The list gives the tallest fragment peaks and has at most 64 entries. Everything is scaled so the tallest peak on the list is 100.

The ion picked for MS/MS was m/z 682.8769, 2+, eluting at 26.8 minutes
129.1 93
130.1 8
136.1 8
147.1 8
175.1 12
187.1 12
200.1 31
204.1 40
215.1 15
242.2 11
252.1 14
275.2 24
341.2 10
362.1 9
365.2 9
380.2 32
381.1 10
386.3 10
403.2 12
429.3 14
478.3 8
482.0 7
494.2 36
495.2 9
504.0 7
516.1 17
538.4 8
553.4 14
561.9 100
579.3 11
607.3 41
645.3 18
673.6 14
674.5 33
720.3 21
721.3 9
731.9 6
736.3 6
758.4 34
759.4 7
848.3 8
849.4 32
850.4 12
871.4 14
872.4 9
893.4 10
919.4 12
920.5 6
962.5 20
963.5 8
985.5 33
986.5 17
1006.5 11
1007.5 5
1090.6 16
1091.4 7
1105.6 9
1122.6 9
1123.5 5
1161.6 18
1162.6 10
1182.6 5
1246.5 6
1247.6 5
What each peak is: 204.1 (y2), 275.2 (y3), 403.2 (y4), 516.1 (y5), 645.3 (y6), 758.4 (y7), 871.4 (y8), 985.5 (y9), 1122.6 (y10), 561.9 (y10²⁺), 380.2 (b3), 494.2 (b4), 607.3 (b5), 720.3 (b6), 849.4 (b7), 962.5 (b8), 1090.6 (b9), 1161.6 (b10), 187.1 (y2-NH3), 1105.6 (y10-NH3), 362.1 (b3-H2O), 215.1 (a2), 579.3 (a5), 381.1 (b3 iso1), 495.2 (b4 iso1), 721.3 (b6 iso1), 759.4 (y7 iso1), 850.4 (b7 iso1), 872.4 (y8 iso1), 963.5 (b8 iso1), 986.5 (y9 iso1), 1091.4 (b9 iso1), 1123.5 (y10 iso1), 1162.6 (b10 iso1)
Matches:
* LEHNIIELQAKG - high
PTMs: none
Backbone bonds with an ion: 9 of 11
Observed mass: 1363.739 Da

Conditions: Enzymatic digestion was performed using trypsin. The fragmentation method was HCD, and the measurements were made on Orbitrap Fusion. Expect fragment mass errors of up to 0.5 m/z.